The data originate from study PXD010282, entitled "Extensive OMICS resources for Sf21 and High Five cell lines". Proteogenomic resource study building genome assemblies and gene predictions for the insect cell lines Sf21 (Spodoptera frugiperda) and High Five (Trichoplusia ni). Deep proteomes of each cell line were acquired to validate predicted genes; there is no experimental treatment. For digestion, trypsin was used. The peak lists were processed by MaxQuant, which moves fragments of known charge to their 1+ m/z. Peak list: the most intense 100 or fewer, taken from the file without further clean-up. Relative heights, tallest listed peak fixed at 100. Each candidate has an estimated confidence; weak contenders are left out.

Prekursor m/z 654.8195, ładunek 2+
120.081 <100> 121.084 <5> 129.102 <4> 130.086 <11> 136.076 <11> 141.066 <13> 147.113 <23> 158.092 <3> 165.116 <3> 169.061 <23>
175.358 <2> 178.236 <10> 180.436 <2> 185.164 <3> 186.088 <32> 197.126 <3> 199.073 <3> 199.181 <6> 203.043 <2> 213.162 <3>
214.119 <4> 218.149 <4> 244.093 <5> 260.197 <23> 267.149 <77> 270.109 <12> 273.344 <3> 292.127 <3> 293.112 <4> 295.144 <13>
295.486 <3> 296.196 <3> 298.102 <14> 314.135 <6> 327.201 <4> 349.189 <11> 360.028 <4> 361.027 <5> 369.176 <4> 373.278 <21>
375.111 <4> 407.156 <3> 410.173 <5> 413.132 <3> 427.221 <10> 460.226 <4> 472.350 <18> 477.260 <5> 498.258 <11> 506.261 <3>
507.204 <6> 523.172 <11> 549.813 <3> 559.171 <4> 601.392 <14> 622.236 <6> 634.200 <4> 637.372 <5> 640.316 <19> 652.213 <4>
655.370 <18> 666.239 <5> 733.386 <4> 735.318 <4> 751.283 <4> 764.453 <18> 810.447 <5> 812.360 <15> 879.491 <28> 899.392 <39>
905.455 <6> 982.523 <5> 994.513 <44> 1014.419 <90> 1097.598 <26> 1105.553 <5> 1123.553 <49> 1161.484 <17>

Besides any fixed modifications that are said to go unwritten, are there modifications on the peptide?
Modifications to report: none.

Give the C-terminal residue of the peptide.
Lysine (K)

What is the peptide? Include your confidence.
1) ANEDDYEVIIK (confidence 99%)

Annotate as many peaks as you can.
y1 at 147.113, y2 at 260.197, y3 at 373.278, y4 at 472.350, y5 at 601.392, y6 at 764.453, y7 at 879.491, y8 at 994.513, y9 at 1123.553, b2 at 186.088, y1-H2O at 129.102, y1-NH3 at 130.086, y9-H2O at 1105.553, b2-NH3 at 169.061, b3-NH3 at 298.102, b4-NH3 at 413.132, a2 at 158.092, internal EDDY at 523.172, imm. Y at 136.076

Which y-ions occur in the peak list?
y1, y2, y3, y4, y5, y6, y7, y8 and y9.

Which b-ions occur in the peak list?
b2.

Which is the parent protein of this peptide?
Uncharacterized protein LOC113499958 isoform X1 (LOC113499958, A0A7E5W796, Trichoplusia ni), residues 264 to 274.

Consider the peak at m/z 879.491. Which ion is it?
m/z 879.491, ion y7, the last 7 residues (DYEVIIK), charge 1+.